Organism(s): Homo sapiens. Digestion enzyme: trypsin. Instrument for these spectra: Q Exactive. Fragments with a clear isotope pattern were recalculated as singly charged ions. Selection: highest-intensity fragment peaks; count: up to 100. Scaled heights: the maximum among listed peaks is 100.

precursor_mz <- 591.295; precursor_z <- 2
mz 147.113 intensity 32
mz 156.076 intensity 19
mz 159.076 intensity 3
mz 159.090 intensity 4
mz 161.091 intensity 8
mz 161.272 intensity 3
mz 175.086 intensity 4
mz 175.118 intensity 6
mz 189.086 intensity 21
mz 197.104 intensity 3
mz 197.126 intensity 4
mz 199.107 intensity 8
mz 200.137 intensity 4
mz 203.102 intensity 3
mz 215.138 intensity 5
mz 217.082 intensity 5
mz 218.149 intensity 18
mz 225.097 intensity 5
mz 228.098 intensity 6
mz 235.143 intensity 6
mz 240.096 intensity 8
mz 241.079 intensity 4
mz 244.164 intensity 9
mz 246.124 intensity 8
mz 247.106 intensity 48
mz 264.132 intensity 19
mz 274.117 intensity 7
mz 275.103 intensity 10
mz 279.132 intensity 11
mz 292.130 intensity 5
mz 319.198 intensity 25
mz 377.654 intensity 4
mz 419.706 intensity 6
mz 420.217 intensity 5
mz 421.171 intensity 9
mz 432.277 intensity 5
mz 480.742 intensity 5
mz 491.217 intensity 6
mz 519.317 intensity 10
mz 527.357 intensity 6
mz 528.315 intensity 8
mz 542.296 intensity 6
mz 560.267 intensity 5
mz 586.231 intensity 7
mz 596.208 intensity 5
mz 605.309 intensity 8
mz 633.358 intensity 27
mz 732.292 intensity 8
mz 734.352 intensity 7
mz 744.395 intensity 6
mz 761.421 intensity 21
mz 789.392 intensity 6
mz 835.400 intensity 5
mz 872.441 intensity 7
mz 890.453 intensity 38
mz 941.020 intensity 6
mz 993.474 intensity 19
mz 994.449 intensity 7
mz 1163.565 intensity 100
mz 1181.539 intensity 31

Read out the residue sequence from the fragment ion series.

The neutral mass calculated from the precursor m/z 591.295 and charge 2+ is 1180.575 Da.

The y series is read from the C-terminus and starts from water plus a proton (19.018):
y1 147.113: +128.095 = K
y2 218.149: +71.036 = A
y3 319.198: +101.049 = T
y4 432.277: +113.079 = L/I
y5 519.317: +87.040 = S
y6 633.358: +114.041 = N
y7 761.421: +128.063 = Q
y8 890.453: +129.032 = E
Step from the last y ion to MH+: 291.13 = possibly Q + Y

b ions read from the N-terminal end; the starting point is a proton (1.007):
b2 292.130: +291.123 = possibly Q + Y
b3 421.171: +129.041 = E

Partial sequence: (291.123 Da)EQNSLTAK. Each L may be isoleucine.

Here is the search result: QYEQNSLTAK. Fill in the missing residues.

QY accounts for the 291.123 gap (calc. 291.122).
The peptide's calculated mass is 1180.572 Da.

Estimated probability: 99%
Labelled peaks:
y8: 890.453
y1: 147.113
y6: 633.358
y3: 319.198
y7: 761.421
a2: 264.132
y2: 218.149
b2-NH3: 275.103
y5: 519.317
b3: 421.171
b6-H2O: 732.292
y8-H2O: 872.441
b2-H2O: 274.117
y7-NH3: 744.395
b2: 292.130
y4: 432.277